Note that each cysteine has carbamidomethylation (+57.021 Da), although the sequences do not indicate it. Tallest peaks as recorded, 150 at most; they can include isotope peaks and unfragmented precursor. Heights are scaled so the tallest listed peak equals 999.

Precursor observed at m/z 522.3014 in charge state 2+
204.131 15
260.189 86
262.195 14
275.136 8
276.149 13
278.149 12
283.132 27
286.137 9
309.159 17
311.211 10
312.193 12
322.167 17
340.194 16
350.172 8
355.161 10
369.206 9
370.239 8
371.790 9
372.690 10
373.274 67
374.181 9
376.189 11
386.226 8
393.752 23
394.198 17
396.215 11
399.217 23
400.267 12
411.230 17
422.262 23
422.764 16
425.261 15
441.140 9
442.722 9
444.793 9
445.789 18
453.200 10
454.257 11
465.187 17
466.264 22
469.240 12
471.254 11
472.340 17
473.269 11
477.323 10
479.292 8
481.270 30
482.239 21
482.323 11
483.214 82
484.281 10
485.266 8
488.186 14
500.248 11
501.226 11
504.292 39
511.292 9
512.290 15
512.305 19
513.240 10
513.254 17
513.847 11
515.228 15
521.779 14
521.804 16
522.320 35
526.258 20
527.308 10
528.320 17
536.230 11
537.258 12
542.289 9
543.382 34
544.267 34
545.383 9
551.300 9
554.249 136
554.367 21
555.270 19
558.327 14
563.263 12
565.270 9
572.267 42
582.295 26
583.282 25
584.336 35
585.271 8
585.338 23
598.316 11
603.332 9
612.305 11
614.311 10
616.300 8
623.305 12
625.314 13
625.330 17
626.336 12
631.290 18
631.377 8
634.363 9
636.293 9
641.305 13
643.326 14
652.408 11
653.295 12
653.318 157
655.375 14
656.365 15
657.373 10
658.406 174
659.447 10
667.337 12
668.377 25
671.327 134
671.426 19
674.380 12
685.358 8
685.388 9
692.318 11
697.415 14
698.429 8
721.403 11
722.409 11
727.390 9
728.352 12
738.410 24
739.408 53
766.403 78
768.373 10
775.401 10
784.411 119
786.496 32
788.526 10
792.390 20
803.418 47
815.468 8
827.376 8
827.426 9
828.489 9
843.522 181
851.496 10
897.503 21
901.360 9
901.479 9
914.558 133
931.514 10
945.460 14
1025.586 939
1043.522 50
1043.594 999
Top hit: EAGKDAVILK (low, 50%); or EAGKDAVLLK (low, 50%)
Leucine and isoleucine cannot be told apart here.
Precursor neutral mass: 1042.588 Da
Peak labels, taking the likeliest candidate: precursor = 1043.59 | y8 = 843.52 | y6 = 658.41 | b7-H2O = 653.32 | b6-H2O = 554.25 | b7 = 671.33 | y9 = 914.56 | b8 = 784.41 | y2 = 260.19 | b5-H2O = 483.21 | b8-H2O = 766.40 | y3 = 373.27 | b6 = 572.27 | y5 = 543.38 | a6 = 544.27 | y7 = 786.50 | DAVI internal = 399.22 | y7++ = 393.75 | y8++ = 422.26 | b9 = 897.50 | y4 = 472.34 | y8++ 13C = 422.76 | b5 = 501.23 | DAV internal = 286.14

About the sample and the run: The proteins underwent trypsin digestion.